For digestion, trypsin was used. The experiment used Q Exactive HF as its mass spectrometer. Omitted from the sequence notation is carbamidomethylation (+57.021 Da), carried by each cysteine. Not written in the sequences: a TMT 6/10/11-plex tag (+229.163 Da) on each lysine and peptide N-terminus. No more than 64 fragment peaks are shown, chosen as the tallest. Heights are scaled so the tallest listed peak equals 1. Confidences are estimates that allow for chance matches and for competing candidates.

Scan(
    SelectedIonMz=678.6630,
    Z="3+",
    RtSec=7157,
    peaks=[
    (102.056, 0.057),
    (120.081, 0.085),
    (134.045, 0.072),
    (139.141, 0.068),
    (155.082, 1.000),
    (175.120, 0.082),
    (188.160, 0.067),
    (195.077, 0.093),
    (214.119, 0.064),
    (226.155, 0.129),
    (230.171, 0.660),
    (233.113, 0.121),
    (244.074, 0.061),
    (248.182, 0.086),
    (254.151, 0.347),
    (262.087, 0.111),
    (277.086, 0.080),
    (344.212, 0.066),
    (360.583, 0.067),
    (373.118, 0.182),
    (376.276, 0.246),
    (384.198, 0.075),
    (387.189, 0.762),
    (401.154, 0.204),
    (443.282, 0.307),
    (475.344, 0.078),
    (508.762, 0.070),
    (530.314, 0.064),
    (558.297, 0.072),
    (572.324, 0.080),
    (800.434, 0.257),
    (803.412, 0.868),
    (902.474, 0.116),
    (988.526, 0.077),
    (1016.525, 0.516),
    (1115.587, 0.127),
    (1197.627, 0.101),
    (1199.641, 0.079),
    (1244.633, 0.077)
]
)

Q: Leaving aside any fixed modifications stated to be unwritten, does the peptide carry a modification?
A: Yes, namely oxidation on M11.

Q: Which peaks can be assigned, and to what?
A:
* 134.045 = y1 +D
* 233.113 = y2 +V
* 387.189 = y4 +PG
* 344.212 = b1 +N
* 443.282 = b2 +V
* 530.314 = b3 +S
* 803.412 = b6 +TGD
* 902.474 = b7 +V
* 1016.525 = b8 +N
* 1115.587 = b9 +V
* 1244.633 = b10 +E
* 988.526 = a8
* 155.082 = PG internal
* 214.119 = VN internal
* 254.151 = PGV internal
* 262.087 = M(ox)N internal
* 277.086 = EM(ox) internal
* 102.056 = immonium E
* 230.171 = tag ion

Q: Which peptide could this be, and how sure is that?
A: NVSTGDVNVEM(ox)NAAPGVD 95%

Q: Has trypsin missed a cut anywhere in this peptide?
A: There are none.

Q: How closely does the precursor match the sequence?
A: The mass error is +4.8 ppm, as the calculated m/z is 678.6598.

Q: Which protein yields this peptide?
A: Keratin, type I cytoskeletal 10 (Krt10, P02535), residues 294 to 311 (not unique: other genes encoding it, 1).